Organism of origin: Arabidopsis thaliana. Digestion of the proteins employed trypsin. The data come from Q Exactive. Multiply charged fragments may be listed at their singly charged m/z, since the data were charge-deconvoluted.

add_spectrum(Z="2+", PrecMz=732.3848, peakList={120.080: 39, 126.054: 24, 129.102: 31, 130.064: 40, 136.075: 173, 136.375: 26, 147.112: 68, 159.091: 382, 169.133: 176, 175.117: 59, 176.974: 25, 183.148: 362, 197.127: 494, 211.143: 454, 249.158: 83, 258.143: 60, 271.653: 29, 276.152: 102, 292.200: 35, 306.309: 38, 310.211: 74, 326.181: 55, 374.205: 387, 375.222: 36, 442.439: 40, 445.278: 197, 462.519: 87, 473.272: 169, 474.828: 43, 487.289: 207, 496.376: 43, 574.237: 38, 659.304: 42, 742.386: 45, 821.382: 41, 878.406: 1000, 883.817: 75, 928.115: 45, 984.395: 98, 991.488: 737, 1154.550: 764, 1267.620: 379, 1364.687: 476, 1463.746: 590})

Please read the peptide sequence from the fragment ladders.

Precursor m/z 732.3848 at 2+ works out to 1462.755 Da neutral mass.

y ions, from the C-terminus, starting at water plus a proton (19.018):
y1 147.112: +128.094 = K
y2 276.152: +129.040 = E
y3 375.222: +99.070 = V
y ion 821.382: +446.160 = residues left unassigned
y ion 878.406: +57.024 = G
y ion 991.488: +113.082 = L/I
y ion 1154.550: +163.062 = Y
y ion 1364.687: +210.137 = tentatively L/I + P, order unknown
From the final y ion to the whole peptide (MH+): 99.08 = V

With a proton (1.007) as the starting point, the b ladder from the N-terminus reads:
b2 197.127: +196.120 = tentatively P + V, order unknown
b3 310.211: +113.084 = L/I
b4 473.272: +163.061 = Y

Joining the ladders at b 197.127 and y 1364.687: 97.04 = P

Partial sequence: VPLYLG(446.160 Da)VEK. L = Leu or Ile.

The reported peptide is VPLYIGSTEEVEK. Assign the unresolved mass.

446.160: STEE, 446.165 by calculation
Its calculated mass is 1462.756 Da, and the precursor gives 1462.755.

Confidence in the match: 99%
Explained peaks: y8 = 878.406 | y10 = 1154.550 | y9 = 991.488 | prec = 1463.746 | b2 = 197.127 | y12 = 1364.687 | internal PL = 211.143 | internal PLY = 374.205 | internal PL-CO = 183.148 | internal PLYI = 487.289 | a4 = 445.278 | a2 = 169.133 | immonium Y = 136.075 | b4 = 473.272 | y2 = 276.152 | b3 = 310.211 | y1 = 147.112 | y2-H2O = 258.143 | y7 = 821.382 | y3 = 375.222 | b3-H2O = 292.200 | y1-H2O = 129.102